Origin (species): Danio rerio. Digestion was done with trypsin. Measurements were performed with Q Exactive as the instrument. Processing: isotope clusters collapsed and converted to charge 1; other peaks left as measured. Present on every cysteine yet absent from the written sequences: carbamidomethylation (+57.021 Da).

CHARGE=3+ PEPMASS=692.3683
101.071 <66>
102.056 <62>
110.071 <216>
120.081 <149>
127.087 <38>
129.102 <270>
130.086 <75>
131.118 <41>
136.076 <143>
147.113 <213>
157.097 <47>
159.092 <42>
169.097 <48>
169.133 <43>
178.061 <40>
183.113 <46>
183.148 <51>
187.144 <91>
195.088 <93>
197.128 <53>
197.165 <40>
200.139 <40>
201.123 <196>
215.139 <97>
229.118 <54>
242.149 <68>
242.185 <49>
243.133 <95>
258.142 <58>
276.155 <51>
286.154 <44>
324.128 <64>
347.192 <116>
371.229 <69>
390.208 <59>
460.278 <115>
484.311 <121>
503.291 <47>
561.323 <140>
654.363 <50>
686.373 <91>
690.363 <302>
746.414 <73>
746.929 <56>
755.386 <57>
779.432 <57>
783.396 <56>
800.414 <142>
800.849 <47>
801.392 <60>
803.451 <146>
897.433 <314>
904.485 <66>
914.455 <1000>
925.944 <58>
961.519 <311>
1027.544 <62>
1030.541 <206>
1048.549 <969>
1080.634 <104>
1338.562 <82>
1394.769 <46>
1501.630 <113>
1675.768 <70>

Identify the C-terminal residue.
That is lysine (K).

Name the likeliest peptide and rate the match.
KLELSDNNISGTLETLAEK
Confidence in the match: 0.99
Runners-up: n/a

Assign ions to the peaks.
immonium E: 102.06
y1-18: 129.10
y1-17: 130.09
y1: 147.11
internal LS-18: 183.11
internal TL-28: 187.14
internal TL-18: 197.13
internal LS: 201.12
internal TL: 215.14
b2: 242.19
internal LE: 243.13
y2-18: 258.14
y2: 276.16
y3: 347.19
b3: 371.23
y4: 460.28
b4: 484.31
y5: 561.32
b6: 686.37
y6: 690.36
b7-17: 783.40
b7: 800.41
y7: 803.45
b8-17: 897.43
b8: 914.46
y9: 961.52
b9: 1027.54
y10-18: 1030.54
y10: 1048.55

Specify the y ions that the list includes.
y1, y2, y3, y4, y5, y6, y7, y9 and y10.

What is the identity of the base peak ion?
The identity of the m/z 914.455 peak is b8: the first 8 residues (KLELSDNN), charge 1+.

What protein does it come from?
Acidic leucine-rich nuclear phosphoprotein 32 family member E (anp32e, Q6NUW5), residues 68 to 86.

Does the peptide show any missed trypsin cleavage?
The count is 1, after K1.